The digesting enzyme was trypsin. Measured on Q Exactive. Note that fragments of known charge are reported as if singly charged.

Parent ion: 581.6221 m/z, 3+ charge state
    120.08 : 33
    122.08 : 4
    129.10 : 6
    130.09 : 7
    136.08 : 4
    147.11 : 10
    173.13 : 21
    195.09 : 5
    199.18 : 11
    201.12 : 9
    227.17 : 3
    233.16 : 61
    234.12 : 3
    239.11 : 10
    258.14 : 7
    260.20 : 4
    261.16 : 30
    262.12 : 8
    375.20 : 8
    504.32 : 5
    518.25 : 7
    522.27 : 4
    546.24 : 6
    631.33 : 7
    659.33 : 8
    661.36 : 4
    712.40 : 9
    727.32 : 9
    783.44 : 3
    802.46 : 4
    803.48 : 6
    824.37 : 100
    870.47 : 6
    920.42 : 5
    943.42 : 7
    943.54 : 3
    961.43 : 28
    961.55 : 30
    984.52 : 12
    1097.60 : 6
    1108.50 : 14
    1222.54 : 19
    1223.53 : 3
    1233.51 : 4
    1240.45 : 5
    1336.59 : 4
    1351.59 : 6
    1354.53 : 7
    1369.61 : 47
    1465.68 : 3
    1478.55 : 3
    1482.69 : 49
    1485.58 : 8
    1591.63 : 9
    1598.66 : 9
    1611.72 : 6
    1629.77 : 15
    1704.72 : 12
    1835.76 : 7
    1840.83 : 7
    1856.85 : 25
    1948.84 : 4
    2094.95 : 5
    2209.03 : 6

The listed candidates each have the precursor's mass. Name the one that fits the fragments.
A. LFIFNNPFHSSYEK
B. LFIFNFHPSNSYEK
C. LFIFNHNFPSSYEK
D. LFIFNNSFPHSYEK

B, sequence LFIFNFHPSNSYEK. The number of matched b and y ions is 7 for A, 10 for B, 7 for C and 7 for D.

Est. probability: 99%
Interpreted peaks:
- y1, 147.11
- y6, 727.32
- y7, 824.37
- y8, 961.43
- y9, 1108.50
- y10, 1222.54
- y11, 1369.61
- y12, 1482.69
- y13, 1629.77
- b2, 261.16
- y1-H2O, 129.10
- y1-NH3, 130.09
- y2-H2O, 258.14
- y8-H2O, 943.42
- y9-NH3++, 546.24
- y11-H2O, 1351.59
- y12-NH3, 1465.68
- a2, 233.16
- internal FN-CO, 234.12
- internal FN, 262.12
- internal IFN, 375.20
- internal FIFN, 522.27
- Imm-F, 120.08
- Imm-Y, 136.08